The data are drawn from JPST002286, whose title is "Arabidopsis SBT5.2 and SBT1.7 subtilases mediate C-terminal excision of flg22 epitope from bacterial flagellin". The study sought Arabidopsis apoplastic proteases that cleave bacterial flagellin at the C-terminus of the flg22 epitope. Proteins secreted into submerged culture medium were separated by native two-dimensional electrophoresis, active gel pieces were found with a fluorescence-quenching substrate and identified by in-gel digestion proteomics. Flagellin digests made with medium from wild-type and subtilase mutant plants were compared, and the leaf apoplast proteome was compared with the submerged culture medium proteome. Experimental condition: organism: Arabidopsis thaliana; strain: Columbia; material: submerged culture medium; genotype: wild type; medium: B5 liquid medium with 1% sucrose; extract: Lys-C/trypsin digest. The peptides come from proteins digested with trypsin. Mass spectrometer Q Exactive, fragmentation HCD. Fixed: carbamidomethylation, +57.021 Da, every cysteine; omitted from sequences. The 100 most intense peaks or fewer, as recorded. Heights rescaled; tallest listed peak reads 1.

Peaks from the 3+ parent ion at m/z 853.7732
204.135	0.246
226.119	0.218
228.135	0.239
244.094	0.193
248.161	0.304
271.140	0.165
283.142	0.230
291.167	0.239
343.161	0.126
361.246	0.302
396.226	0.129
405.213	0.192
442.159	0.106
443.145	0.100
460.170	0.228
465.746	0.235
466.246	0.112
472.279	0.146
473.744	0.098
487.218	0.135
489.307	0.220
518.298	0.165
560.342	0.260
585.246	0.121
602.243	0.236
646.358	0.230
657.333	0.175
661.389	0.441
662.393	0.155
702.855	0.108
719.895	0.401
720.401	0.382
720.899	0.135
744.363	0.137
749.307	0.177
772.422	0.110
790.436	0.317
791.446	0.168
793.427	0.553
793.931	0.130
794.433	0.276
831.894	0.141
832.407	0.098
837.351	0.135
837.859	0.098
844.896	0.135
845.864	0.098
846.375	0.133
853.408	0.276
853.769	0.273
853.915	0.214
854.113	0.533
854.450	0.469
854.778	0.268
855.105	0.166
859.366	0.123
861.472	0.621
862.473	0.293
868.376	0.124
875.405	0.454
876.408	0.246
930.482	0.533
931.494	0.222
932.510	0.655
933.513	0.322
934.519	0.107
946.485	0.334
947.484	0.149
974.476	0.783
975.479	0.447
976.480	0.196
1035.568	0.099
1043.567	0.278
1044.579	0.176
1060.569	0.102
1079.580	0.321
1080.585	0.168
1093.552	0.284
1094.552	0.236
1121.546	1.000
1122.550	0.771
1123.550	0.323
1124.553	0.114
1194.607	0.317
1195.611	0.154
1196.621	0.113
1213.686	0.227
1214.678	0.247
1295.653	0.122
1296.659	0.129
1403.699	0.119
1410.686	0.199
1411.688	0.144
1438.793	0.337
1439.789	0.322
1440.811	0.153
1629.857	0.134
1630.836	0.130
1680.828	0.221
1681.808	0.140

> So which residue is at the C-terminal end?
The residue is lysine (K).

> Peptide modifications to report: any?
The answer is no.

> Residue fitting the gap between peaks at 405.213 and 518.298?
Observed difference: 113.085. Matching residue: leucine or isoleucine (L/I). Residue mass: 113.084.

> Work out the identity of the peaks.
204.135 -> y2, 283.142 -> int(PQG), 291.167 -> y3, 396.226 -> int(PQGL), 405.213 -> y4, 465.746 -> y8 2+, 466.246 -> y8 2+ isotope, 518.298 -> y5, 646.358 -> y6, 657.333 -> b6, 719.895 -> y13 2+, 720.401 -> y13 2+ isotope, 720.899 -> y13 2+ 2nd isotope, 744.363 -> b7, 793.427 -> y7, 794.433 -> y7 isotope, 875.405 -> b8, 876.408 -> b8 isotope, 930.482 -> y8, 946.485 -> a9, 947.484 -> a9 isotope, 974.476 -> b9, 975.479 -> b9 isotope, 976.480 -> b9 2nd isotope, 1043.567 -> y9, 1044.579 -> y9 isotope, 1093.552 -> a10, 1094.552 -> a10 isotope, 1121.546 -> b10, 1122.550 -> b10 isotope, 1123.550 -> b10 2nd isotope, 1124.553 -> b10 3rd isotope, 1213.686 -> y11, 1403.699 -> b13, 1438.793 -> y13, 1439.789 -> y13 isotope, 1629.857 -> b15

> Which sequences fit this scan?
  TLNRGDSMVFPQGLLHFQLNSGK (99%)